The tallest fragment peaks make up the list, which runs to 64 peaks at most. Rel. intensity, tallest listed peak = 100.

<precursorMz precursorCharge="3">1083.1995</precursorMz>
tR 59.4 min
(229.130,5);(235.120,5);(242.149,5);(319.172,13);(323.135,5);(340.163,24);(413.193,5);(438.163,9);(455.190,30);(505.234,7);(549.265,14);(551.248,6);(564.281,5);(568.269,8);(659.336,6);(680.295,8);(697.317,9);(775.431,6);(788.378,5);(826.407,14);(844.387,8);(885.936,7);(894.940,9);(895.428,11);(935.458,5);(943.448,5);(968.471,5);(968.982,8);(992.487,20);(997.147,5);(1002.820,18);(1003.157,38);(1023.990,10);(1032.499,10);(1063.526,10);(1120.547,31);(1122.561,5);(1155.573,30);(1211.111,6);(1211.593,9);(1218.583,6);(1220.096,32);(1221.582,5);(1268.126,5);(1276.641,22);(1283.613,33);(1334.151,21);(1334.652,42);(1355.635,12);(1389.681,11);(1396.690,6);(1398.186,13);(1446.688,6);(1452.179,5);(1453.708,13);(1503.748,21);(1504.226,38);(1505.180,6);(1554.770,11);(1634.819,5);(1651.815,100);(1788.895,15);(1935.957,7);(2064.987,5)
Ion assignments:
int(HP) 235.120
b3+ 242.149
y3+ 319.172
int(PNQ) 340.163
int(QFH) 413.193
int(PNQD) 455.190
int(DLEF) 505.234
y5+ 549.265
b6-NH3+ 564.281
int(PNQDLE) 697.317
y7+ 775.431
y16++ 826.407
y17-H2O++ 885.936
y17++ 894.940
y8+ 935.458
y18++ 968.471
y9+ 992.487
y27+++ 1002.820
y27+++ isotope 1003.157
y19-NH3++ 1023.990
y19++ 1032.499
y10+ 1063.526
y11+ 1120.547
y21++ 1155.573
y22-NH3++ 1211.593
y22++ 1220.096
y23-NH3++ 1268.126
y23++ 1276.641
y12+ 1283.613
y24++ 1334.151
y24++ isotope 1334.652
y25-NH3++ 1389.681
y13+ 1396.690
y25++ 1398.186
y26-NH3++ 1446.688
y14+ 1453.708
y27++ 1503.748
y15+ 1554.770
y16+ 1651.815
y17+ 1788.895
y18+ 1935.957
Possible identities:
- AGLPNQDLEFVQFHPTGIYGAGC[Carbamidomethyl]LITEGSR: firm
Mods: carbamidomethylation on C23
Elemental formula: C144H219N39O45S
Monoisotopic mass: 3246.5768 Da
Error: -0.0 ppm
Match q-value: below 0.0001
Protein match: Succinate dehydrogenase [ubiquinone] flavoprotein subunit, mitochondrial (FUG_LOCUS421404, A0A4U9F4S2)
Species: Gibberella zeae
Neutral mass: 3246.577 Da
Residues whose order the peaks leave open: A1-L3, P4-N5, F10-V11, T26-E27, G28-R30

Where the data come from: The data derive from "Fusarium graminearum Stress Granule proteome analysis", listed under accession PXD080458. Organism: Fusarium graminearum. The sample: extract: stress granule-enriched fraction. Protein digestion was performed with trypsin. Acquired on Q Exactive.